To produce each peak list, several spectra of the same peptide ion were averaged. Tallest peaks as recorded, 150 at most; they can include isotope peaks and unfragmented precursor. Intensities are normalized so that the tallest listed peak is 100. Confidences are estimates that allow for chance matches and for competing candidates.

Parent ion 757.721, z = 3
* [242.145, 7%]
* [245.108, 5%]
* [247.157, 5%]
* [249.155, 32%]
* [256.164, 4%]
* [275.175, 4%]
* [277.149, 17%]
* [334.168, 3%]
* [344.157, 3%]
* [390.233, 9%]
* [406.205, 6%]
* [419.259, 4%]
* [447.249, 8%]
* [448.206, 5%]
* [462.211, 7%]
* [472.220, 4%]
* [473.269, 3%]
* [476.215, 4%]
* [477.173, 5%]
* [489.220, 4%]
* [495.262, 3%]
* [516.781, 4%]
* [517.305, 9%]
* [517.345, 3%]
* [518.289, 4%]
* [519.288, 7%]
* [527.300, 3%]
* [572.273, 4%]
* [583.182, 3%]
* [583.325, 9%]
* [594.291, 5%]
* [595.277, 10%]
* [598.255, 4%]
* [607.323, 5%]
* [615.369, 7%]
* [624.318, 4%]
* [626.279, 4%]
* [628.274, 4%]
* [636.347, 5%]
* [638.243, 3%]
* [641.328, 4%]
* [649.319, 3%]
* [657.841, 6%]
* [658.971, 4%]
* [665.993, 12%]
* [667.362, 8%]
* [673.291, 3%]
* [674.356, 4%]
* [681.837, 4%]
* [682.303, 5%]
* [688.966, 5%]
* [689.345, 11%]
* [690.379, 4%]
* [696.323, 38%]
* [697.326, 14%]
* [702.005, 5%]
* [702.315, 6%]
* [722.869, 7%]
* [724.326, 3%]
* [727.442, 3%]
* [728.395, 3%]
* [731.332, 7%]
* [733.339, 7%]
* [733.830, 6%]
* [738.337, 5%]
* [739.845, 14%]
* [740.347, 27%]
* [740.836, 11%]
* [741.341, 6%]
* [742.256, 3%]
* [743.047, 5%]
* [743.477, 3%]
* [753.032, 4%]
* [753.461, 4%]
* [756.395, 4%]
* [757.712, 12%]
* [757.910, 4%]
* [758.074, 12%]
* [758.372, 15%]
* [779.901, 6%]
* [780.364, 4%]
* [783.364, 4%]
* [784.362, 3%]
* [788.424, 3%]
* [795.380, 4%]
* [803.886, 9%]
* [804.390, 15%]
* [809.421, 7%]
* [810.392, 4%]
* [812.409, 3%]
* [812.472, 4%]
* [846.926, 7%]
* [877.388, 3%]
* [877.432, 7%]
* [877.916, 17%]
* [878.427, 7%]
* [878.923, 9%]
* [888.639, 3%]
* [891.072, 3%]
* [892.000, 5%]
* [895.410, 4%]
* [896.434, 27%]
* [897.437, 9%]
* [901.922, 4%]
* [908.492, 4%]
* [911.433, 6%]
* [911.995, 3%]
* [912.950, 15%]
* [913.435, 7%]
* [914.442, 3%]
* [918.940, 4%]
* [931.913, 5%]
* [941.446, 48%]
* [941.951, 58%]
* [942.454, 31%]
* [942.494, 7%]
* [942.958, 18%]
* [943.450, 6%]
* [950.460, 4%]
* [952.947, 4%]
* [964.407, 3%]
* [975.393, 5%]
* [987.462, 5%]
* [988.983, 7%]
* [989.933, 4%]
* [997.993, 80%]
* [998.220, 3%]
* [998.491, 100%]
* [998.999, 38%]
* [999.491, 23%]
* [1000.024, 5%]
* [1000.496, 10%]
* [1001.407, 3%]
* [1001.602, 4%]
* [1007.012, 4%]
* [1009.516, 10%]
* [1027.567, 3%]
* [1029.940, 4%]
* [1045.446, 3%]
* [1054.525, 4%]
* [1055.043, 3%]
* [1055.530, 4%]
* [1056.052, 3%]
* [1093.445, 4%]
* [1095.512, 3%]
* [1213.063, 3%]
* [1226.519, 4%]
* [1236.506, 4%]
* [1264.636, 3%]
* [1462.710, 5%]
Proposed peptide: YIIGAFKPPC[Carbamidomethyl]DISITFSDAR
Estimated confidence: confident, 99%
Lower-ranked matches: none close
Explained intensity: 57%
Residues whose order the peaks leave open: P8-D11, S17-R20
Peaks accounted for: IGA internal 242.145, a2 249.155, b2 277.149, y3-NH3 344.157, b3 390.233, a4 419.259, b4 447.249, y4 448.206, b5 518.289, y5 595.277, y12-H2O++ 682.303, y6 696.323, y6 iso1 697.326, b13-H2O++ 722.869, y13-NH3++ 731.332, y13++ 739.845, precursor+++ 757.712, b14-NH3++ 779.901, b14++ 788.424, y14-NH3++ 795.380, y14++ 803.886, y14++ iso1 804.390, y7 809.421, y15++ 877.432, y8 896.434, y8 iso1 897.437, y16++ 912.950, y17++ 941.446, y17++ iso1 941.951, y17++ iso2 942.454, y17++ iso3 942.958, y18-H2O++ 988.983, y18++ 997.993, y18++ iso1 998.491, y18++ iso2 998.999, y18++ iso3 999.491, y9 1009.516, y19++ 1054.525, y19++ iso1 1055.043, y19++ iso2 1055.530, b13 1462.710

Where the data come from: Species of origin: Zea mays. The peptide ions were fragmented by CID.